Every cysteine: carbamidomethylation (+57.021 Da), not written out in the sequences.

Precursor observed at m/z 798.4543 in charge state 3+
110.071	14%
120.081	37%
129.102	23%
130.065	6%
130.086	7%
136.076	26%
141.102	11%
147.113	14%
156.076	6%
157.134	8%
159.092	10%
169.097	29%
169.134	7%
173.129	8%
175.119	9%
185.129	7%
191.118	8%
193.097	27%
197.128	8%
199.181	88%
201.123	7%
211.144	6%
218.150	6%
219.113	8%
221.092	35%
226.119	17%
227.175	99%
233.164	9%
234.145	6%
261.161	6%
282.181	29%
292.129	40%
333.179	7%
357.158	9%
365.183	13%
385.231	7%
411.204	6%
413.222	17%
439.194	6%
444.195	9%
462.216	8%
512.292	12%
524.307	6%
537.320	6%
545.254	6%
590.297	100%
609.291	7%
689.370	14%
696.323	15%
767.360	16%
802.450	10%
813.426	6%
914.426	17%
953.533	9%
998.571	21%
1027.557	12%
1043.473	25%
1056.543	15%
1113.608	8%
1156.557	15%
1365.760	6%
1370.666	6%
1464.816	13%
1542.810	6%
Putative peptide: ILIPALMVTAEKDPVLVPQMSK, probability 99%
Modified residues: none; Formula: C109H189N25O30S2; Calculated mass: 2392.3474 Da; Mass error: -2.6 ppm; Protein: ADAM metallopeptidase domain 2 (ADAM2, A0A5F9DME9); Residues: 542-563; Protein's organism: Oryctolagus cuniculus
Identified fragments:
y1 147.113
y2 234.145
y3 365.183
y5 590.297
y6 689.370
y7 802.450
y9 998.571
y10 1113.608
y14 1542.810
y19^2 1027.557
b2 227.175
y1-18 129.102
y1-17 130.086
a2 199.181
internal-IPA 282.181
internal-PQM 357.158
internal-PALM 413.222
internal-PQMS 444.195
internal-PALMV 512.292
Likely interfering peptide: GYAFIEFASFEDAK, charge 2, m/z 797.88; its peaks: y2 218.150, b2 221.092, b3 292.129, y3 333.179, y4 462.216, y5 609.291, y6 696.323, y7 767.360, y8 914.426, y9 1043.473, y10 1156.557

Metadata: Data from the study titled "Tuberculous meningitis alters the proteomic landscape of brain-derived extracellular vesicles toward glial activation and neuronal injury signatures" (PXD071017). Biological source: Oryctolagus cuniculus. Sample details: material: brain-derived extracellular vesicles. The peptides come from proteins digested with trypsin. What were the spectra measured on? Orbitrap Exploris 240.